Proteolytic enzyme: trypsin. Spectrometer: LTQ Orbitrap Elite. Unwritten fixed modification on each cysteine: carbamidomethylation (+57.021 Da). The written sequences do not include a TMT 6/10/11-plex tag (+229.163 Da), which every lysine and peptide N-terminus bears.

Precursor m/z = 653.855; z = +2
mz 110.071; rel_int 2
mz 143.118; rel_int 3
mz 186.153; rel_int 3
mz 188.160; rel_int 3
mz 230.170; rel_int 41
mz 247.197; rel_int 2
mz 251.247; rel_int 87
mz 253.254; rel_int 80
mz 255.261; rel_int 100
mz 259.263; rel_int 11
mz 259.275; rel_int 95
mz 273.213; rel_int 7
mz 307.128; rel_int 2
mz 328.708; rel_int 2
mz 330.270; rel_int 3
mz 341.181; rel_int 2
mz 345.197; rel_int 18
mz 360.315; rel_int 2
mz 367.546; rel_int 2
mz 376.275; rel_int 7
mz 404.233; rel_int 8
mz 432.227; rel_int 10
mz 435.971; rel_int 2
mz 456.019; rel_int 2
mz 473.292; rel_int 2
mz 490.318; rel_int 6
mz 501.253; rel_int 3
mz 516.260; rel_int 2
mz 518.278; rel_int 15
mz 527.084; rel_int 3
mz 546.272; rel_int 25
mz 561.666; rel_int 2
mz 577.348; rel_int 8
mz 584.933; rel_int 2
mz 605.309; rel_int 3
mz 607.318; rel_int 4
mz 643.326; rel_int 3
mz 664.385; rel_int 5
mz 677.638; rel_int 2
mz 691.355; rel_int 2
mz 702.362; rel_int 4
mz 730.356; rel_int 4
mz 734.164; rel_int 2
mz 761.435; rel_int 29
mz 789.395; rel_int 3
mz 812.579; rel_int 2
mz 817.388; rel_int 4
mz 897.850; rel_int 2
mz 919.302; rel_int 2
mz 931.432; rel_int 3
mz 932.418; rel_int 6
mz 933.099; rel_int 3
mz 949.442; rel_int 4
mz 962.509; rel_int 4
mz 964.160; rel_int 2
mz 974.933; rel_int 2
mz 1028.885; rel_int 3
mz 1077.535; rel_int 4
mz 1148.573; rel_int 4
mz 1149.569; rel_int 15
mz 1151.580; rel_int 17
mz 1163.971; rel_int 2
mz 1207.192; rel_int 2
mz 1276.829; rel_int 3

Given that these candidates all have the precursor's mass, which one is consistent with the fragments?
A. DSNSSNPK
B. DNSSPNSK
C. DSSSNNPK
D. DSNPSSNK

Answer D: DSNPSSNK.

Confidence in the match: very high
Fragment ions: y1 376.275, y2 490.318, y3 577.348, y4 664.385, y5 761.435, y7 962.509, b1 345.197, b2 432.227, b3 546.272, b4 643.326, b5 730.356, b6 817.388, b7 931.432, y2-NH3 473.292, a2 404.233, a3 518.278, a5 702.362, a6 789.395, cleaved tag 230.170